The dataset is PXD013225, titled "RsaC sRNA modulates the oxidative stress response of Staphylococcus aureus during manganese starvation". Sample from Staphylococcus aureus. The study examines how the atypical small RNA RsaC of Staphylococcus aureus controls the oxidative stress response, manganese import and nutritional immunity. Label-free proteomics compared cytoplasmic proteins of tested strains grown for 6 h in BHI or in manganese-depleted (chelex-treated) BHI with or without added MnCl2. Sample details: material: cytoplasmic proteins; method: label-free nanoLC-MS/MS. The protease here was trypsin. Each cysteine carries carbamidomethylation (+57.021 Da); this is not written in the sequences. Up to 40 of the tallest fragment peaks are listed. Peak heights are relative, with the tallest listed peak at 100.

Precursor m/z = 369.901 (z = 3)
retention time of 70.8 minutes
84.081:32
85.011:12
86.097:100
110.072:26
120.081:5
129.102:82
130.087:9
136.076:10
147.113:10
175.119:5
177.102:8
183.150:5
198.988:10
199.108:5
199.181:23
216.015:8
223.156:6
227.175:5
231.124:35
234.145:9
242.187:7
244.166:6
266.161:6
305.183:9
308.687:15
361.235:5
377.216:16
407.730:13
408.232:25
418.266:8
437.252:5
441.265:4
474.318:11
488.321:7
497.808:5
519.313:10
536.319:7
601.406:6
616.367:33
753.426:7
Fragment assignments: 147.11 = y1; 234.15 = y2; 305.18 = y3; 418.27 = y4; 519.31 = y5; 616.37 = y6; 308.69 = y6++; 753.43 = y7; 377.22 = y7++; 441.27 = y8++; 497.81 = y9++; 227.18 = b2; 129.10 = y1-H2O; 130.09 = y1-NH3; 474.32 = b4-H2O; 199.18 = a2; 199.11 = int PT; 242.19 = int LK; 266.16 = int KH; 84.08 = imm(K-NH3); 86.10 = imm(L/I); 110.07 = imm(H)
Best match: LLKHPTIASK 0.99
Modified residues: none
Molecular formula: C51H90N14O13
Theoretical neutral mass: 1106.6812 Da
Intensity explained: 71%
Cleavages seen: 9 of 9
From protein: Phosphoribosylformylglycinamidine synthase subunit PurL (purL, P65900)
Location: 409-418
Organism: Staphylococcus aureus